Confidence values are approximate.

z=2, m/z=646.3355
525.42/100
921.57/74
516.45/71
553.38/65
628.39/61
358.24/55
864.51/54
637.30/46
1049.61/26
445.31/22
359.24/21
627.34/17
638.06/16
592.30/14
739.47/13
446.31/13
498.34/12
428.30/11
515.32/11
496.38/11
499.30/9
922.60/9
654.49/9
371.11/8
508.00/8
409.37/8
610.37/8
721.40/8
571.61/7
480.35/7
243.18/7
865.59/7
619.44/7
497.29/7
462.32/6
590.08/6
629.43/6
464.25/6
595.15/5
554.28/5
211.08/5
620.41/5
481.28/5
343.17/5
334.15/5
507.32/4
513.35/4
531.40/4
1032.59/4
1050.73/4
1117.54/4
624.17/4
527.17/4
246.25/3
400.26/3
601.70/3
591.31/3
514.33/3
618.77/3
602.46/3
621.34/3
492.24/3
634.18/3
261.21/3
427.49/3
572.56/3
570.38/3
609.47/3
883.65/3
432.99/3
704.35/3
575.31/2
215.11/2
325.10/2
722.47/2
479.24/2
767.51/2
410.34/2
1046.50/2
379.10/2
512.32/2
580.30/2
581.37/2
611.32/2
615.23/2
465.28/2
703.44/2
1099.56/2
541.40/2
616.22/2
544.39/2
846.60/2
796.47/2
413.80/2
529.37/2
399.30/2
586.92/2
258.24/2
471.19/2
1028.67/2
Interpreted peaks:
- y2, 246.25
- y3, 409.37
- y4, 496.38
- y5, 553.38
- y6, 654.49
- y7, 767.51
- y8, 864.51
- y9, 921.57
- y10, 1049.61
- b2, 243.18
- b3, 371.11
- b4, 428.30
- b7, 739.47
- b8, 796.47
- b9, 883.65
- b10, 1046.50
- b11, 1117.54
- y10-NH3, 1032.59
- y10-H2O^2, 516.45
- b5-H2O, 507.32
- b7-H2O, 721.40
- b11-H2O, 1099.56
- a4, 400.26
- b5 or y10^2, 525.42
- parent-H2O^2, 637.30
- y5+i, 554.28
- y9+i, 922.60
- y10+i, 1050.73
Candidate peptides:
* LEQGPLTGSYAR	high
Mods: none
Formula: C56H90N16O19
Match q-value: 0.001
Measured neutral mass: 1290.656 Da
Order not shown by the fragments: L1-E2

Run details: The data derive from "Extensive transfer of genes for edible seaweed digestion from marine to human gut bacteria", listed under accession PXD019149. The origin of the sample is Bacteroides thetaiotaomicron. Experimental condition: strain: 3731. enzyme=trypsin. The spectra were recorded on LTQ Orbitrap Classic. Fragment m/z values are accurate only to about 0.5.